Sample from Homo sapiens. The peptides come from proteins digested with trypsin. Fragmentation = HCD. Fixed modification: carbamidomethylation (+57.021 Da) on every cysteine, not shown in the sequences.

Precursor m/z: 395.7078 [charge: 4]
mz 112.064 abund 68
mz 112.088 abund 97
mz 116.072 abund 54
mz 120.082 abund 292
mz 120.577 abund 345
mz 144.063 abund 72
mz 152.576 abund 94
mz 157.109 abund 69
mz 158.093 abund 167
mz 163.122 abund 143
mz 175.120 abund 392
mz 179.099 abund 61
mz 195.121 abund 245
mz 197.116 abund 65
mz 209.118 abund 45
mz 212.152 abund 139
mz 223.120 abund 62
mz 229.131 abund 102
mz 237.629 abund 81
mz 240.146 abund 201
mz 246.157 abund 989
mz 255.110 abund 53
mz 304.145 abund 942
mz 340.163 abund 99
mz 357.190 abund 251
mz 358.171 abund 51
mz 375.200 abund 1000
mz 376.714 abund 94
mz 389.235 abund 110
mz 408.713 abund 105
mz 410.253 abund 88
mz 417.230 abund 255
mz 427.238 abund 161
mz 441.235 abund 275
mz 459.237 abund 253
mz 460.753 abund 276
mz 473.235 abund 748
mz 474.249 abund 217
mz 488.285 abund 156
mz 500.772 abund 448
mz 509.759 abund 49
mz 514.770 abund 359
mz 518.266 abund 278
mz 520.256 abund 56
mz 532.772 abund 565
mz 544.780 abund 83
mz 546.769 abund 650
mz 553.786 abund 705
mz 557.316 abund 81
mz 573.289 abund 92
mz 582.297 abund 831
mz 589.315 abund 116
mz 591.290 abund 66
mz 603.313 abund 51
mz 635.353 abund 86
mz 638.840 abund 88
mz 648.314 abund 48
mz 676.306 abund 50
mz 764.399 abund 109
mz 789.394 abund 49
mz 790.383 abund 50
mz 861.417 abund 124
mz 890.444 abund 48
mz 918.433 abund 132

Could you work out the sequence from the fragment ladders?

In neutral form, the 4+ precursor at m/z 395.7078 has a mass of 1578.802 Da.

The y series is read from the C-terminus and starts from water plus a proton (19.018):
y1 175.120: +156.102 = R
y2 246.157: +71.037 = A
y3 375.200: +129.043 = E
y4 488.285: +113.085 = L/I
y5 635.353: +147.068 = F
y6 764.399: +129.046 = E
Going from the last y ion to the whole peptide (MH+): 815.41 = an unread stretch

b ions: N-terminus first, starting mass one proton (1.007):
b2 304.145: +303.138 = a gap that could be M(+15.99) + R
b3 417.230: +113.085 = L/I
b4 474.249: +57.019 = G

Given the precursor mass, the b ion at 474.249 and the y ion at 764.399 break bonds that are 342.17 apart: a gap that could be R + W

Partial sequence: <303.138>LG<342.17>EFLEAR. Read L as L or I.

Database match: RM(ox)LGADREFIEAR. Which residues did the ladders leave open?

303.138 = RM(ox) (calculated 303.137)
342.17 = ADR (calculated 342.165)
Peptide mass: 1578.794 Da (calculated).

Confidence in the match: secure, 99%
Annotated peaks:
mz,ion
112.088,immonium R-NH3
120.082,immonium F
144.063,b2-NH3^2
152.576,b2^2
157.109,y1-H2O
158.093,y1-NH3
175.120,y1
179.099,y3-H2O^2
209.118,b3^2
229.131,y2-NH3
237.629,b4^2
240.146,b2-CH4SO
246.157,y2
304.145,b2
357.190,y3-H2O
358.171,y3-NH3
375.200,y3
389.235,a3
408.713,b7^2
410.253,b4-CH4SO
417.230,b3
460.753,y7^2
473.235,b8^2
474.249,b4
488.285,y4
509.759,y8-NH3^2
518.266,y8^2
544.780,y9-H2O^2
546.769,b9^2
553.786,y9^2
573.289,y10-H2O^2
582.297,y10^2
603.313,b10^2
635.353,y5
638.840,y11^2
764.399,y6